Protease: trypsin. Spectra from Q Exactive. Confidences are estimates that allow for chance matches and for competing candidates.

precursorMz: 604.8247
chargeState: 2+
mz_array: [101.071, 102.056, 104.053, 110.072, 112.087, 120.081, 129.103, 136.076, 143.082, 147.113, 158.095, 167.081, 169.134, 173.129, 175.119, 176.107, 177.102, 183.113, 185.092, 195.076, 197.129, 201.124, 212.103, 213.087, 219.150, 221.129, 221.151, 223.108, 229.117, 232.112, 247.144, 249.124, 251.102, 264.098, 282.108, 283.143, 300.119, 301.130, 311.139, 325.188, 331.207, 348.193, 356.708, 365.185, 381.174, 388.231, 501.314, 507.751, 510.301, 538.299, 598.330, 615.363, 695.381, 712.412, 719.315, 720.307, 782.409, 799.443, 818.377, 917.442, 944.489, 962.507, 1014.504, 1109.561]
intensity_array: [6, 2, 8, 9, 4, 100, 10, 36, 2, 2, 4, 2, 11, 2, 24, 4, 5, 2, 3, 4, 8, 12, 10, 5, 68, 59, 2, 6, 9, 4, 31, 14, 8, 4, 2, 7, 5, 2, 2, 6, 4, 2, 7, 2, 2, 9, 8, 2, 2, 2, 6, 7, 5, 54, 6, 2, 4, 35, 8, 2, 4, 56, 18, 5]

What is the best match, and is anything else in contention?
VFYSPNLGGVR (confidence 0.99)

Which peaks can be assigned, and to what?
120.081,imm F
219.150,a2
962.507,y9
712.412,y7
136.076,imm Y
799.443,y8
247.144,b2
175.119,y1
212.103,int(PN)
388.231,y4
251.102,int(YS)
501.314,y5
615.363,y6
283.143,int(FY-CO)
356.708,y7++
325.188,int(PNL)
223.108,int(YS-CO)
598.330,y6-NH3
695.381,y7-NH3
944.489,y9-H2O
112.087,imm R-NH3
158.095,y1-NH3
782.409,y8-NH3
331.207,y3
185.092,int(SP)
348.193,y7-NH3++
311.139,int(FY)
167.081,int(SP-H2O)
538.299,int(PNLGGV)